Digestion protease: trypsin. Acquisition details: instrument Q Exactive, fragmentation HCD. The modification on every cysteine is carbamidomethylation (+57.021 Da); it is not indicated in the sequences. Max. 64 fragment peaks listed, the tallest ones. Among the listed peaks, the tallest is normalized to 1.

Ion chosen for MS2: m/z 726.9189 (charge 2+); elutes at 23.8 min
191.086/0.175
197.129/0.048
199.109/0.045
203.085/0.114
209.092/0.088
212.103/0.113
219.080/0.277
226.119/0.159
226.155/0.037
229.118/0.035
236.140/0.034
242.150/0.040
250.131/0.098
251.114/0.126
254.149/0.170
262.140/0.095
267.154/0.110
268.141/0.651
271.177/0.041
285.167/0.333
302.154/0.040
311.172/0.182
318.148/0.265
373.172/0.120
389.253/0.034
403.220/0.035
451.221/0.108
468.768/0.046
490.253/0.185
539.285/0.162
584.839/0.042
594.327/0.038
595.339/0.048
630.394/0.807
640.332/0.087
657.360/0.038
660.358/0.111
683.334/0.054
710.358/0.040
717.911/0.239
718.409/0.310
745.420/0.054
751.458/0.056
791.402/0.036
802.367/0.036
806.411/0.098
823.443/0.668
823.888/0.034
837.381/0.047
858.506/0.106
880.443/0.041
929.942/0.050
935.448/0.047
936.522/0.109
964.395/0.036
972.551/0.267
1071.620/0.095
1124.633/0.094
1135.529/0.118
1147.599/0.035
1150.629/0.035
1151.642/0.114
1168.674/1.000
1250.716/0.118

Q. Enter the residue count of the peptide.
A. Residues: 12.

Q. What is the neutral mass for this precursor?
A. Subtract 1.00728 from the m/z and multiply the result by 2: 1451.823 Da.

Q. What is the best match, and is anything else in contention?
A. QRPVNLDLQTIR
Chance of being right: 99%

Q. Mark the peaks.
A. 389.25 -> y(3) +TIR; 630.39 -> y(5) +LQ; 745.42 -> y(6) +D; 858.51 -> y(7) +L; 972.55 -> y(8) +N; 1071.62 -> y(9) +V; 1168.67 -> y(10) +P; 584.84 -> y(10)^2+; 285.17 -> b(2) +QR; 595.34 -> b(5) +PVN; 823.44 -> b(7) +LD; 936.52 -> b(8) +L; 468.77 -> b(8)^2+; 271.18 -> y(2)-NH3; 1151.64 -> y(10)-NH3; 267.15 -> b(2)-H2O; 268.14 -> b(2)-NH3; 806.41 -> b(7)-NH3; 403.22 -> b(7)-H2O^2+; 717.91 -> p-H2O^2+; 718.41 -> p-NH3^2+; 197.13 -> internal PV; 229.12 -> internal LD; 242.15 -> internal LQ; 311.17 -> internal PVN; 539.29 -> internal PVNLD

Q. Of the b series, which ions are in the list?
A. b2, b5, b7 and b8.

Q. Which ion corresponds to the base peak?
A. It is y(10) at m/z 1168.674: the last 10 residues (PVNLDLQTIR), charge 1+.

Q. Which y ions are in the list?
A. y3, y5, y6, y7, y8, y9 and y10.